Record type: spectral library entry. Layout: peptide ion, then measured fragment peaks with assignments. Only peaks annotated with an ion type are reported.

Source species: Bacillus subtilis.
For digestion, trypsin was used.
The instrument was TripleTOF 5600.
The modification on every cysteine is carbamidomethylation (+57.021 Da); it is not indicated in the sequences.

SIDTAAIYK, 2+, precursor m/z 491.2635
mz 86.097 abund 1.00 L/I immonium
mz 310.171 abund 0.64 y2
mz 316.147 abund 0.30 b3
mz 423.256 abund 0.29 y3
mz 494.298 abund 0.23 y4
mz 541.265 abund 0.14 b6-H2O
mz 565.343 abund 0.38 y5
mz 666.385 abund 0.29 y6
mz 781.417 abund 0.64 y7
Reliability: high, 99%